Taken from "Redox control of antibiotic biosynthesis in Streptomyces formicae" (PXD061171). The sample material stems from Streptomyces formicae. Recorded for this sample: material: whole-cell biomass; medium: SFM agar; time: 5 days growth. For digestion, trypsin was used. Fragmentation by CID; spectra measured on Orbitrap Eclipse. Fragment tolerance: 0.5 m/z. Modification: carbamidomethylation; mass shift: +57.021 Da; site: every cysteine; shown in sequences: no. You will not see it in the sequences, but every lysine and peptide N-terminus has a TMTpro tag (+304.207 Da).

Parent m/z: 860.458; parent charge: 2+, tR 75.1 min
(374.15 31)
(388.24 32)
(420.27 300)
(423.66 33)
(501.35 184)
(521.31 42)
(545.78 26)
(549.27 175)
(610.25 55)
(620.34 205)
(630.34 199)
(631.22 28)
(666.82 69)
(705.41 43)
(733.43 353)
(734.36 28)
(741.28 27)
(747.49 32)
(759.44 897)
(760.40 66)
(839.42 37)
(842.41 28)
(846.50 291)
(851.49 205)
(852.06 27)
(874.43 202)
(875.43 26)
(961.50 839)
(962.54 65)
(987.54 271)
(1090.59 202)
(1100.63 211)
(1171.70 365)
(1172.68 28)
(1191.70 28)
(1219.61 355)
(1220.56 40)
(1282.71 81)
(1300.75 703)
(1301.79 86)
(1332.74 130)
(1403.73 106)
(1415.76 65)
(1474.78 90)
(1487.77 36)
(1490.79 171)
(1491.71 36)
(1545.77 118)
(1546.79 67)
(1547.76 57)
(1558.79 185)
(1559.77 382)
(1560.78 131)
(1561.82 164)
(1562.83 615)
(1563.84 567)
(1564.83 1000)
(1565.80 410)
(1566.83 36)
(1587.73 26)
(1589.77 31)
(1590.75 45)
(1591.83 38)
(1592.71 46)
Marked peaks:
  388.24 y4
  420.27 b1
  501.35 y5
  521.31 a2
  549.27 b2
  620.34 b3
  630.34 y6
  631.22 y6 13C
  705.41 a4
  733.43 b4
  734.36 b4 13C
  759.44 y7
  760.40 y7 13C
  846.50 b5
  851.49 parent-H2O^2+
  874.43 y8
  875.43 y8 13C
  961.50 b6
  962.54 b6 13C
  987.54 y9
  1090.59 b7
  1100.63 y10
  1171.70 y11
  1172.68 y11 13C
  1191.70 a8
  1219.61 b8
  1220.56 b8 13C
  1282.71 y12-H2O
  1300.75 y12
  1301.79 y12 13C
  1332.74 b9
  1403.73 b10
  1474.78 b11
  1545.77 b12
  1546.79 b12 13C
Putative peptide: DEALIDEEIAAAR
Probability: 0.99
PTMs: only the fixed ones
Elemental formula: C67[13C]7H123N17[15N]2O27
Bonds covered: 12 of 12
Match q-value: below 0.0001
From protein: Biotin-dependent 3-methylcrotonyl-coenzyme A carboxylase alpha1 subunit (KY5_2917, A0A291Q8X4)
Protein positions: 173-185
Protein's organism: Streptomyces formicae
Order not shown by the fragments: none